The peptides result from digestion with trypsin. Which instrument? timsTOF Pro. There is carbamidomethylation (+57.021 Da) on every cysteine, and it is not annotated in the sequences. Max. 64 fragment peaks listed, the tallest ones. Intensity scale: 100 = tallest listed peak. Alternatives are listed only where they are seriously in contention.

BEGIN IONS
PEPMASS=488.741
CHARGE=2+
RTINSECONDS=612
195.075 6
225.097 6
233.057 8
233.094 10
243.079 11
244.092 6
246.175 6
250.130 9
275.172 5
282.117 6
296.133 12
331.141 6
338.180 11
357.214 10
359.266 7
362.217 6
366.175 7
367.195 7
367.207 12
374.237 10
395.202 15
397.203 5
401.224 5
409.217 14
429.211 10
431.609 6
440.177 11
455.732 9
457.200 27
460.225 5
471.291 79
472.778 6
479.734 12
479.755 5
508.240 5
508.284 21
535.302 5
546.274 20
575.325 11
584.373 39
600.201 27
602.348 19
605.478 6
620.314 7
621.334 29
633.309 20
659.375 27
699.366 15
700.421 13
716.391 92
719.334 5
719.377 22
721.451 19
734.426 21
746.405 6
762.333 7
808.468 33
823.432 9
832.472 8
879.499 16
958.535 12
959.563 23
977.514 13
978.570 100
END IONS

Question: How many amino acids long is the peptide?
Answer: Length: 9 residues.

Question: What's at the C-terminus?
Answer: Lysine (K)

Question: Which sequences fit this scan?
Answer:
* EMGGNEVLK 98%

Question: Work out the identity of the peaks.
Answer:
- y7, 716.391
- b6-18, 600.201
- y6, 659.375
- y5, 602.348
- y7-17, 699.366
- parent-18(2+), 479.734
- b2-18, 243.079
- a2, 233.094
- y3, 359.266

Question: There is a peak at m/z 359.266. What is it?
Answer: The annotation at m/z 359.266 is y3, which stands for the last 3 residues (VLK), charge 1+.

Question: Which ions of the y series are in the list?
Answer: y3, y5, y6 and y7.

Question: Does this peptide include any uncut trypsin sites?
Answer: No, none.

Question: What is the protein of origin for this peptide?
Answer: E3 ubiquitin-protein ligase PEP5 (PEP5, P12868), residues 832 to 840.